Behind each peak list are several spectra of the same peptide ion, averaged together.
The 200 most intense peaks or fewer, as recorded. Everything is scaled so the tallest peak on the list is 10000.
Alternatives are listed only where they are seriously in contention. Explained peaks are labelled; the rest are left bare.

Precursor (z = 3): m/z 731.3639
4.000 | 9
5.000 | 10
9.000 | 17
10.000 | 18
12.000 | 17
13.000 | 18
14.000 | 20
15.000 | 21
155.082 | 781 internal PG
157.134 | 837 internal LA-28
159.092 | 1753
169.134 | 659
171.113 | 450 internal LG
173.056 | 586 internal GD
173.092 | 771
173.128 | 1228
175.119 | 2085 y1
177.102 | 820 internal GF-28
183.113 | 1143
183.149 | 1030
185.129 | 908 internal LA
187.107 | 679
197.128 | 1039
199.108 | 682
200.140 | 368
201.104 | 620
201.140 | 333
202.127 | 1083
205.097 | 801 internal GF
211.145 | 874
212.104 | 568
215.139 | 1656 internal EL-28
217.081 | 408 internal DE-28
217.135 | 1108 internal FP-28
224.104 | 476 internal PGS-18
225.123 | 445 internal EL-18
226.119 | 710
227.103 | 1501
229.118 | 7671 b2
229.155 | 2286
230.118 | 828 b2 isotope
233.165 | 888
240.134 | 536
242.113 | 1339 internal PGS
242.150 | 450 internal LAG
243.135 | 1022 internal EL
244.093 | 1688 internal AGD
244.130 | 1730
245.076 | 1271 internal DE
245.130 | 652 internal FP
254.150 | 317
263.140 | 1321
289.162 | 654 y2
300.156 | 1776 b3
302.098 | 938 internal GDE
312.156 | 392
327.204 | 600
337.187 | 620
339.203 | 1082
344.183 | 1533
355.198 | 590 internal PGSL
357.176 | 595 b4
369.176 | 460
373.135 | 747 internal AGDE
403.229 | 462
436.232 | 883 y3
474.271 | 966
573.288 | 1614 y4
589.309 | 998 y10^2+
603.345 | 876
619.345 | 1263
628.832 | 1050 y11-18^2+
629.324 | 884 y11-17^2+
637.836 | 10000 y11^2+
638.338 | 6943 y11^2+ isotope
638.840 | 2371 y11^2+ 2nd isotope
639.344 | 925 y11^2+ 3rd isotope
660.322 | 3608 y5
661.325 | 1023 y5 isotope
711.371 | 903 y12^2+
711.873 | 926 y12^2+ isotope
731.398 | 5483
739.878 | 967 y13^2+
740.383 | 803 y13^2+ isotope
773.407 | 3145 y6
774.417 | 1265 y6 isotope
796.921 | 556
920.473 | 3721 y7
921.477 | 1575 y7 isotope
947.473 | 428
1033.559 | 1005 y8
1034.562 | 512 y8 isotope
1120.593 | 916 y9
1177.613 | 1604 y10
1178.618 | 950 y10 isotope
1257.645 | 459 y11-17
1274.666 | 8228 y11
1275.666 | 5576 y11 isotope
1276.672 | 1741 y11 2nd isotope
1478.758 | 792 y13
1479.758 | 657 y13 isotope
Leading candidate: DLAGDELGFPGSLFLSHFNR
ID confidence: 0.99
Runners-up: -
PTMs: none
Formula: C100H146N26O30
Intensity explained: 73%
Bonds covered: 16 of 19

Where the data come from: organism=Escherichia coli. Fragmentation technique: HCD.